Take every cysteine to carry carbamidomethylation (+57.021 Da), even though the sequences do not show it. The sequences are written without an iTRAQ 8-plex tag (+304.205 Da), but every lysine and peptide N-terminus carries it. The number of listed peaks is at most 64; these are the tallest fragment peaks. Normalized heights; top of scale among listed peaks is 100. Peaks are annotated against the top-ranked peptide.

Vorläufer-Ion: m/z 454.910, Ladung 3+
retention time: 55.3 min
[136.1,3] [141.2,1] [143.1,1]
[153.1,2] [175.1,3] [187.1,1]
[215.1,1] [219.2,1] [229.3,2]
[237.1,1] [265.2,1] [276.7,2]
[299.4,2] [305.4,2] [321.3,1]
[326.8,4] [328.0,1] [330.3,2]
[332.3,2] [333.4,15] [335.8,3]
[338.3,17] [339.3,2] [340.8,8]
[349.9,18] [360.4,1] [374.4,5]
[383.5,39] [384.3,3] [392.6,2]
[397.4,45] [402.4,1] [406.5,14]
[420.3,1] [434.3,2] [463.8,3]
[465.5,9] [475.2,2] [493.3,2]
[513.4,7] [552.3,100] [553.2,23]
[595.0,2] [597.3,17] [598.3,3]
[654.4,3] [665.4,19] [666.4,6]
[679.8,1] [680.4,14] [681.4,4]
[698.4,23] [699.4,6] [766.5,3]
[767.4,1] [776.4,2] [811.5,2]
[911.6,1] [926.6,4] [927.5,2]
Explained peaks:
y1 175.1
y2 338.3
y4 552.3
y4^2 276.7
y5 665.4
y5^2 333.4
y6 766.5
y6^2 383.5
y7^2 465.5
b2 597.3
b3 698.4
b3^2 349.9
b4^2 406.5
b5 926.6
b5^2 463.8
b6^2 513.4
b3-H2O 680.4
b4-H2O^2 397.4
imm(Y) 136.1
y4 13C 553.2
b2 13C 598.3
y5 13C 666.4
b3-H2O 13C 681.4
b3 13C 699.4
y6 13C 767.4
b5 13C 927.5
ID: EYTLDVYR
Estimated confidence: very high
Calculated mass: 1361.7134 Da | Measured neutral mass: 1361.708 Da | Residues whose order the peaks leave open: none

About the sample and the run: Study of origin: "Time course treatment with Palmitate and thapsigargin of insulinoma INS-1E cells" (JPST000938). Source species: Rattus rattus. Proteins digested, iTRAQ 8-plex labelled, pooled, fractionated by liquid chromatography (fractions each run separately), analysed by LC-MS/MS on LTQ Orbitrap Velos. The sample: material: INS-1E insulinoma cells; strain: INS-1E. enzyme=trypsin. Peptides were fragmented with CID and the spectra were recorded on LTQ Orbitrap Velos. The fragment scans are low resolution (about ±0.5 m/z).